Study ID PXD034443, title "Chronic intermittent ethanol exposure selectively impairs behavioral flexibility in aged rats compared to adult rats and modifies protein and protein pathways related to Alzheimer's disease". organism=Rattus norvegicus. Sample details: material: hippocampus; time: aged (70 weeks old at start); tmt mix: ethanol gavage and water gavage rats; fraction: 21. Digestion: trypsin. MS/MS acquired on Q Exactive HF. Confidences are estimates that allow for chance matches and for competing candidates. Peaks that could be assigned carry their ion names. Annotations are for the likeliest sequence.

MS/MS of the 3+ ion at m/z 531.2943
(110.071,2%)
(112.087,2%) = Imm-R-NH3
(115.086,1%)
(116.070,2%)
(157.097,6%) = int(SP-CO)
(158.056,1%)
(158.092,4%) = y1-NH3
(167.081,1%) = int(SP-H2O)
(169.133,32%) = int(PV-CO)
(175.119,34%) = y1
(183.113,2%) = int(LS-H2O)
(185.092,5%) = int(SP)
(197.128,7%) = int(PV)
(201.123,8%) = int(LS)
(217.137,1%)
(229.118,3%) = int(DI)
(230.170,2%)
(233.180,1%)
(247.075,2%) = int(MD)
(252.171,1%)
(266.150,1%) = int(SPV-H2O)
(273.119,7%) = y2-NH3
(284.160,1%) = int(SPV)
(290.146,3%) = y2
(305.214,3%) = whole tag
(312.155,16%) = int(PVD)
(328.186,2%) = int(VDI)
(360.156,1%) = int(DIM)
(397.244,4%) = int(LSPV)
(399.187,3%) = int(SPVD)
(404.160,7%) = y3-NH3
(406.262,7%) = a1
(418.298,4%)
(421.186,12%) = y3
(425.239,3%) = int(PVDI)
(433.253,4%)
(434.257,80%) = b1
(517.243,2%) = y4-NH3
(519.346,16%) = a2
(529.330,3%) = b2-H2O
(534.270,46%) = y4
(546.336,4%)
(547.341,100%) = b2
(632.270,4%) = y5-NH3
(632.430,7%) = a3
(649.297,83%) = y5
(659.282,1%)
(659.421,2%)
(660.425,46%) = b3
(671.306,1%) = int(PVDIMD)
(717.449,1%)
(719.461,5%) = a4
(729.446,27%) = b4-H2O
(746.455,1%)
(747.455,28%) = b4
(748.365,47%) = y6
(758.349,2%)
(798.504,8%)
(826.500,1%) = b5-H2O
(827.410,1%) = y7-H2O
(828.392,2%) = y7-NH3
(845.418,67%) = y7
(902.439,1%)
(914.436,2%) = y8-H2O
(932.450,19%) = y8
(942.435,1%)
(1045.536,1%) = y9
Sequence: [+304.2071]-EILSPVDIMDR
Certainty: 99%
Also possible: none
Formula: C63[13C]7H119N15[15N]2O22S; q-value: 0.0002; Neutral mass: 1590.861 Da